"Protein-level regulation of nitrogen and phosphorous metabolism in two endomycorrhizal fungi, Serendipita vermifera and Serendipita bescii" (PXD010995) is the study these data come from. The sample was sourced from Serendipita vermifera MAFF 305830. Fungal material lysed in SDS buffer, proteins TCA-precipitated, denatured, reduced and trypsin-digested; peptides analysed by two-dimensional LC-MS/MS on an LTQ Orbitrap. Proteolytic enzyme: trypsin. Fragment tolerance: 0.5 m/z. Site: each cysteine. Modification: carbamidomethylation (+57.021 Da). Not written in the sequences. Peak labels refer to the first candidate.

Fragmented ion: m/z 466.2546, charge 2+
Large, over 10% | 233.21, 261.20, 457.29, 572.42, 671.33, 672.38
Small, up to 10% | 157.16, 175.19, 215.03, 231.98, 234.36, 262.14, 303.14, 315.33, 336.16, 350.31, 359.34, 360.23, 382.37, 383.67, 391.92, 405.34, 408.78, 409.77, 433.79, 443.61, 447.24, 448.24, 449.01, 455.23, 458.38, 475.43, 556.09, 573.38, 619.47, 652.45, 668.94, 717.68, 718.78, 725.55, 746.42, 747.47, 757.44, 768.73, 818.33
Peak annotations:
231.98 → y2+
233.21 → a2+
261.20 → b2+
336.16 → y6++
409.77 → y7++
447.24 → a4+
475.43 → b4+
572.42 → b5+ or y5+
671.33 → y6+
672.38 → y6+ M+1
757.44 → b7+
818.33 → y7+
Call: IFVDPQGR
ID confidence: almost certain, 99%
Alternative assignments: n/a
Formula: C42H66N12O12
Calculated mass: 930.4923 Da
Intensity explained: 67%
Backbone bonds with an ion: 5 of 7
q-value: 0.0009
Protein match: Protein ROT1 (M408DRAFT_328704, A0A0C2XK49)
Organism: Serendipita vermifera
Measured neutral mass: 930.495 Da
Stretches of unproven order: V3-D4, P5-Q6